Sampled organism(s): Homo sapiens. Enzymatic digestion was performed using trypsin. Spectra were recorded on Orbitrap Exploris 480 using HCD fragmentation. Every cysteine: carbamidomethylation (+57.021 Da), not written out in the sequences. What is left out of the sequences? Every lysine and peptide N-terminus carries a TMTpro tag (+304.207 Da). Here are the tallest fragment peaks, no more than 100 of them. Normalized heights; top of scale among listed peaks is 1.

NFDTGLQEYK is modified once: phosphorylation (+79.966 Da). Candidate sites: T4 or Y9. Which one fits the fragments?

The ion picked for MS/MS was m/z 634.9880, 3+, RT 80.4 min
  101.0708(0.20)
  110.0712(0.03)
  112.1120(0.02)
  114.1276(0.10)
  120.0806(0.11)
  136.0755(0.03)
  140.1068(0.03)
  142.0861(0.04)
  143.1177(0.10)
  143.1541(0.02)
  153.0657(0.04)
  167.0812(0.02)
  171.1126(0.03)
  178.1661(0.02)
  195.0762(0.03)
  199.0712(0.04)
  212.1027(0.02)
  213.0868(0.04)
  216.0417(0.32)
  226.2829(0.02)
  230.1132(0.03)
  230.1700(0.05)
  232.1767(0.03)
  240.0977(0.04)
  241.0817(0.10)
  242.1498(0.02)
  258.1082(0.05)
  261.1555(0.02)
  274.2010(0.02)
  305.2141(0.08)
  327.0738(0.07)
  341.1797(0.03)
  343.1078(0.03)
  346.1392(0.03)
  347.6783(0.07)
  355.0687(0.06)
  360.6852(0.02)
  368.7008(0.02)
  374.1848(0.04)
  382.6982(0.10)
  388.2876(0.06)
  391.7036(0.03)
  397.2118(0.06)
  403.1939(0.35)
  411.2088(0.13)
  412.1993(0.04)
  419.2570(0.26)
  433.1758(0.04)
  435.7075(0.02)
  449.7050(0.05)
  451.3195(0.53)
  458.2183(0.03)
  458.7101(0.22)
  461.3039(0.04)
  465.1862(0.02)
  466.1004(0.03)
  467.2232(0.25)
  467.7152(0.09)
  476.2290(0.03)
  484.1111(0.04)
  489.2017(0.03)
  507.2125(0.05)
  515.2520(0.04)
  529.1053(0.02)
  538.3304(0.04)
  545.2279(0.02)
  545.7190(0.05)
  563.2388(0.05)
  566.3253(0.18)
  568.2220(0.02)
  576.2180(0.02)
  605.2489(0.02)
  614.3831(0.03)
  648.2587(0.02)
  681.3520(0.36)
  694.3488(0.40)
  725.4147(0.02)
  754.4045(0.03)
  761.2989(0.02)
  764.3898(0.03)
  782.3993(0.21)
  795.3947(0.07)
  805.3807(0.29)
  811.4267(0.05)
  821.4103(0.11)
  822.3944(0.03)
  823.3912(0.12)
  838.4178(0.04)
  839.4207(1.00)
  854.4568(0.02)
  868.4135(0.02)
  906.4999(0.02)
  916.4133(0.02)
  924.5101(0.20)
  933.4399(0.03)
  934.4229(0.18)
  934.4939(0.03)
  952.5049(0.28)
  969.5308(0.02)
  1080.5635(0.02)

Y9 bears the modification, and the peptide is NFDTGLQEY[Phospho]K. Take y2 at 694.3488, b5 at 839.4207 and b6 at 952.5049: this evidence fits Y9 and not T4.

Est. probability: 0.99
Labelled peaks: y1 451.3195, y2 694.3488, y2^2 347.6783, y3 823.3912, y3^2 412.1993, y4^2 476.2290, b1 419.2570, b2 566.3253, b3 681.3520, b4 782.3993, b5 839.4207, b6 952.5049, b7 1080.5635, y3-H2O 805.3807, y3-H2O^2 403.1939, y4-H2O 933.4399, y4-NH3 934.4229, y4-H2O^2 467.2232, y4-NH3^2 467.7152, b4-H2O 764.3898, b5-H2O 821.4103, b5-NH3 822.3944, b6-H2O 934.4939, a2 538.3304, a4 754.4045, a5 811.4267, a6 924.5101, internal-GL-CO 143.1177, internal-GL 171.1126, internal-QE-CO 230.1132, internal-QE-H2O 240.0977, internal-LQ 242.1498, internal-QE 258.1082, Q immonium 101.0708, F immonium 120.0806, Y immonium 136.0755, Y(ph) immonium 216.0417, cleaved tag 305.2141